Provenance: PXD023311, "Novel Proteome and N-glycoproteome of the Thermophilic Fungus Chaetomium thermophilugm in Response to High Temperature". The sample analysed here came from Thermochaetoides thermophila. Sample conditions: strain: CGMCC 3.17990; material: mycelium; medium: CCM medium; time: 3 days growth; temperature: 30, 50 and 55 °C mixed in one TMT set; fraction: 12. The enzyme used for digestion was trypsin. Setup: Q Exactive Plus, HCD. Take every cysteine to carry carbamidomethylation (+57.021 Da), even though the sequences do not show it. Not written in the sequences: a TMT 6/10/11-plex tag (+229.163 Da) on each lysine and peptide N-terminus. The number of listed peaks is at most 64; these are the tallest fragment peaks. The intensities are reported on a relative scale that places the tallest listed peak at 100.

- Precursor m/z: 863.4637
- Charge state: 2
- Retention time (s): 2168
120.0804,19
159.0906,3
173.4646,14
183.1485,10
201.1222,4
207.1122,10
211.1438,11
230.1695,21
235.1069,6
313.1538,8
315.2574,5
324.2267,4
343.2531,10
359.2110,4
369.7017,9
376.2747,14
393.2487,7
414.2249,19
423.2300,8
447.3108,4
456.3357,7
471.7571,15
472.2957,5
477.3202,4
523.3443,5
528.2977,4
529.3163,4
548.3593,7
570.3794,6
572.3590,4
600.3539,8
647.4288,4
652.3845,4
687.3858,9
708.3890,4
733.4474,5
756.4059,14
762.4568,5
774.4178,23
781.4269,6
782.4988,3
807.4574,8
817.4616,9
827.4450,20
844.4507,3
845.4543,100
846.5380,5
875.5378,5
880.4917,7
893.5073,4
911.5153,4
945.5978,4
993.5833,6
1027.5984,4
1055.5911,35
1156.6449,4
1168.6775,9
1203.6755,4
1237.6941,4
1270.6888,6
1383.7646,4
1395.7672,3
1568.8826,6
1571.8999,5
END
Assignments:
120.0804,imm(F)
183.1485,internal PL-CO
201.1222,internal LS
207.1122,internal SF-CO
211.1438,internal PL
230.1695,tag ion
235.1069,internal SF
313.1538,y2
324.2267,internal PLL
359.2110,b1
472.2957,b2
529.3163,b3
572.3590,a4
600.3539,b4
687.3858,b5
756.4059,b6-H2O
774.4178,b6
817.4616,a7
827.4450,b7-H2O
845.4543,b7
1027.5984,a9
1055.5911,b9
1168.6775,b10
1237.6941,b11-H2O
1395.7672,b13-H2O
Best hit: EIGASSAPLLSASFF - very strong
Modified residues: only the fixed ones
Formula: C77[13C]4H125N16[15N]O24
Calculated monoisotopic mass: 1724.9188 Da
Error: -3.4 ppm
Share of listed intensity explained: 59%
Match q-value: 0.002
Specificity: one end was not made by the enzyme
Order not fixed by the main ion series: P8-L9, S11-S13